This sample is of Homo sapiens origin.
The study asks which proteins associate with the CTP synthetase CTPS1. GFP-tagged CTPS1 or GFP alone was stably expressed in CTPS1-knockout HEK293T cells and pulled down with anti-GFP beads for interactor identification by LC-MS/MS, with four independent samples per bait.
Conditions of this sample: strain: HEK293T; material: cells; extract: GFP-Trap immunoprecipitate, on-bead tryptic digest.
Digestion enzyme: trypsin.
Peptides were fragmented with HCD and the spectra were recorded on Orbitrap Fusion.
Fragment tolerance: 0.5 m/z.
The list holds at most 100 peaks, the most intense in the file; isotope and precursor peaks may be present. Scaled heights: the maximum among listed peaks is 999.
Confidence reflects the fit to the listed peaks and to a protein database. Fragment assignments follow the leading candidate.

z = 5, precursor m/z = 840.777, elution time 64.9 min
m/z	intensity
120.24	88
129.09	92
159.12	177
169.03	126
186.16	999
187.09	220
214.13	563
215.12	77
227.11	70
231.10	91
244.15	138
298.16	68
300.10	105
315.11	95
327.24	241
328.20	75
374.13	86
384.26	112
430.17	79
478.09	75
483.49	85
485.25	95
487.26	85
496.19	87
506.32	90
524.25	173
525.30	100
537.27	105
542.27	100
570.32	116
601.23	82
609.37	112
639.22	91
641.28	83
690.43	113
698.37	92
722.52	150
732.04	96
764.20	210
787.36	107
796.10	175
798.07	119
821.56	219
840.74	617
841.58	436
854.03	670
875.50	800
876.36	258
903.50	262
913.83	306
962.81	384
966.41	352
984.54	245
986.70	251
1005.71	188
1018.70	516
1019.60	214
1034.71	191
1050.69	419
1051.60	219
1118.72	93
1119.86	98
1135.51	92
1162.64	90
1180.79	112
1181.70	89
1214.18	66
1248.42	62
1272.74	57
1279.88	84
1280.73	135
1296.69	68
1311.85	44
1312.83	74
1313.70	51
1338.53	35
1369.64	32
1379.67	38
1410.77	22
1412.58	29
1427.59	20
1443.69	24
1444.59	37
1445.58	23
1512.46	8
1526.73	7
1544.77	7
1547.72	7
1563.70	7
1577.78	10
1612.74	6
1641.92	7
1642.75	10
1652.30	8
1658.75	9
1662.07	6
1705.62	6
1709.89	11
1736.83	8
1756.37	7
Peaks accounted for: 496.19 (y4) | 966.41 (y9) | 609.37 (y11 2+ +HN) | 1443.69 (y13 +PE) | 722.52 (y13 2+) | 796.10 (y14 2+ +M[Oxidation]) | 1050.69 (y19 2+) | 1162.64 (y21 2+ +SH) | 875.50 (y24 3+ +PTT) | 1369.64 (y25 2+ +D) | 913.83 (y25 3+) | 962.81 (y26 3+ +F) | 1005.71 (y27 3+ +E) | 214.13 (b2 +NV) | 327.24 (b3 +L) | 384.26 (b4 +G) | 570.32 (b5 +W) | 698.37 (b6 +Q) | 732.04 (b13 2+) | 1577.78 (b14 +D) | 1248.42 (b23 2+) | 478.09 (y4-H2O) | 1444.59 (b13-H2O) | 1296.69 (b24-H2O 2+) | 186.16 (a2) | 542.27 (a5) | 120.24 (imm. F) | 159.12 (imm. W)
Peptide: NVLGWQDANSTEFDPTTSHPVVVDM[Oxidation]PEHNPGQMGGTM[Dioxidation]R (likely); alternatively NVLGWQDANSTEFDPTTSHPVVVDM[Oxidation]PEHNPGQM[Dioxidation]GGTMR (long shot)
The fragments leave the site open.
Taxon: Homo sapiens